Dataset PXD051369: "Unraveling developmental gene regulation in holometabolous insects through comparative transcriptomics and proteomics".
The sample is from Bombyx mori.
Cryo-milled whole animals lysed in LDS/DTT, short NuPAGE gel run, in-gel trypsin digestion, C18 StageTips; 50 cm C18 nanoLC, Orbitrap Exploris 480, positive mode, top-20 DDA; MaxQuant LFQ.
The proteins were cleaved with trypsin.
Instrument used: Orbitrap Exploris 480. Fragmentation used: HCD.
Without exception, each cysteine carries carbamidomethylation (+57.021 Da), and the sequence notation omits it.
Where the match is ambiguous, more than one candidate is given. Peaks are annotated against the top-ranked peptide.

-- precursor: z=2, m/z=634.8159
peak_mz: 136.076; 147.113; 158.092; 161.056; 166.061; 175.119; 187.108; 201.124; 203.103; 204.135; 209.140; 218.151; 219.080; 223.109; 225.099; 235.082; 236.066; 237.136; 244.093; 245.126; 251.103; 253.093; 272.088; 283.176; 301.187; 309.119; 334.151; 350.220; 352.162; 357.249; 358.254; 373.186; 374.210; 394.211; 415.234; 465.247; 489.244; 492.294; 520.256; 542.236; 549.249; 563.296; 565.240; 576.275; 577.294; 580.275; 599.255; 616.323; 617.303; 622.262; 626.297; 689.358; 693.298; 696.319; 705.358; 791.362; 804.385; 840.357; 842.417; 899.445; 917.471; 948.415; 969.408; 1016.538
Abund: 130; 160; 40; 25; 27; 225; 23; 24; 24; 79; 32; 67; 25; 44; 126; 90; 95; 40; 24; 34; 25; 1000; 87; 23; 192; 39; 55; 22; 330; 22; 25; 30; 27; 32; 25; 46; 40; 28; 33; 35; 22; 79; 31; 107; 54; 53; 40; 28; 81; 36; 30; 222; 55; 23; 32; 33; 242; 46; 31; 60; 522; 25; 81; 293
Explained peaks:
y1 +R: 175.12
y4 +GQE: 489.24
y5 +S: 576.28
y6 +I: 689.36
y7 +D: 804.39
y8 +L: 917.47
y9 +V: 1016.54
b2 +DH: 253.09
b3 +V: 352.16
b4 +L: 465.25
b5 +D: 580.28
y1-NH3: 158.09
b2-H2O: 235.08
b3-H2O: 334.15
a2: 225.10
precursor-NH3^2: 626.30
internal IS: 201.12
internal HV-CO: 209.14
internal HV: 237.14
internal HVL: 350.22
Peptide: DHVLDISGQER
Estimated confidence: near certain, 99%
Mods: none | Chemical formula: C52H85N17O20 | Matched intensity: 62% | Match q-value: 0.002 | Protein: Egg-specific protein (693022, Q17219) | Residues: 311-321 | Species: Bombyx mori | Residues whose order the peaks leave open: D1-H2, G8-E10